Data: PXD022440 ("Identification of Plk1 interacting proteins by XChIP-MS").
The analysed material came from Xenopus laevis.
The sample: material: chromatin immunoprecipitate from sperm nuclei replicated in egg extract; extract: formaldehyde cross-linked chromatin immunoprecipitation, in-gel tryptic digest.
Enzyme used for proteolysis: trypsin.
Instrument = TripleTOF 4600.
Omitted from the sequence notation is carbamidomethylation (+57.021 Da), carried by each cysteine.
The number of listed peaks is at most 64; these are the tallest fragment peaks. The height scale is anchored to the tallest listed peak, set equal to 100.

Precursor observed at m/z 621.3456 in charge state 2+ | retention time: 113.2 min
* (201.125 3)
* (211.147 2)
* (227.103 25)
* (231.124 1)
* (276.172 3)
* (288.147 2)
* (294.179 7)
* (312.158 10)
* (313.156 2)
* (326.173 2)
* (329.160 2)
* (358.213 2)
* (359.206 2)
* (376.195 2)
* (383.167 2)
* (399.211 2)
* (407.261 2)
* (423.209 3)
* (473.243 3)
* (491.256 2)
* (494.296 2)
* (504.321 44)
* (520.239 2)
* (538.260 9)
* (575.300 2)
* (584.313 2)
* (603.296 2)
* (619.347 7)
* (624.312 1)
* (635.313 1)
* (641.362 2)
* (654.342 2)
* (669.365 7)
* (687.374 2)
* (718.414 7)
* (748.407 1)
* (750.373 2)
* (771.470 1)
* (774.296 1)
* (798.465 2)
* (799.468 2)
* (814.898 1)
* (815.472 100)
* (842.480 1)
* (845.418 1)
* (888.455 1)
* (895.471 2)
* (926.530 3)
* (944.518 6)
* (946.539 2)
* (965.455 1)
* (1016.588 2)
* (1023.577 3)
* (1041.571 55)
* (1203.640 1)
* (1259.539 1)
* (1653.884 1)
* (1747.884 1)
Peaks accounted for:
m/z 294.179: y2 +FK
m/z 407.261: y3 +L
m/z 504.321: y4 +P
m/z 619.347: y5 +D
m/z 718.414: y6 +V
m/z 815.472: y7 +P
m/z 944.518: y8 +E
m/z 1041.571: y9 +P
m/z 201.125: b2 +SI
m/z 276.172: y2-H2O
m/z 1023.577: y9-H2O
m/z 211.147: internal IP
m/z 227.103: internal PE
m/z 312.158: internal PVD
m/z 326.173: internal EPV
m/z 358.213: internal PLF
m/z 473.243: internal DPLF
m/z 669.365: internal PVDPLF
Interpretation: SIPEPVDPLFK
Certainty: 0.99
Other candidates: nothing close
Chemical formula: C59H92N12O17; Theoretical neutral mass: 1240.6703 Da; Precursor mass error: +5.1 ppm; Explained intensity: 80%; Order taken from the database: S1-I2, F10-K11